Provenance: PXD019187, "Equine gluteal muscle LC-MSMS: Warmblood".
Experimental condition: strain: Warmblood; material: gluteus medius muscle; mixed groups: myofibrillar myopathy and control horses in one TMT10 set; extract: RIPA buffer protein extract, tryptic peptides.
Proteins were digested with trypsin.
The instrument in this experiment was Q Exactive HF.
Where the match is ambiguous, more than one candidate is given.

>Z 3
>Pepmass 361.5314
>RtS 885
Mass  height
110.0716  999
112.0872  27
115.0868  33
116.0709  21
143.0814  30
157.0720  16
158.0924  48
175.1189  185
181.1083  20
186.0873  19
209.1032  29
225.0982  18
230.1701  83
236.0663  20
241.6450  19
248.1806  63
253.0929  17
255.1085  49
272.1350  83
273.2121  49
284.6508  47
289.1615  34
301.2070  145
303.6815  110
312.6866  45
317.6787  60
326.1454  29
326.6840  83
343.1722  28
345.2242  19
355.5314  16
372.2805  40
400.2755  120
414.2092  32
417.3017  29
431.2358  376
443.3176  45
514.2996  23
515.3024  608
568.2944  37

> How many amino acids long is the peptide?
It has 8 residues.

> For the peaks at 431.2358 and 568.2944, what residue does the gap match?
Taking the difference yields 137.0586, in agreement with histidine (H), residue mass 137.0589.

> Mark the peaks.
110.0716 = immonium H, 112.0872 = immonium R-NH3, 115.0868 = internal AA-CO, 143.0814 = internal AA, 158.0924 = y1-NH3, 175.1189 = y1, 181.1083 = internal HA-CO, 186.0873 = internal AN, 209.1032 = internal HA, 225.0982 = internal DH-CO, 230.1701 = whole tag, 253.0929 = internal DH, 272.1350 = y2-NH3, 273.2121 = a1, 284.6508 = y5++, 289.1615 = y2, 301.2070 = b1, 317.6787 = b4-H2O++, 326.6840 = b4++, 343.1722 = y3-NH3, 355.5314 = parent-H2O+++, 372.2805 = a2, 400.2755 = b2, 414.2092 = y4-NH3, 431.2358 = y4, 515.3024 = b3, 568.2944 = y5

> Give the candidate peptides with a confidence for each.
(+229.16)-AVDHAANR [confident]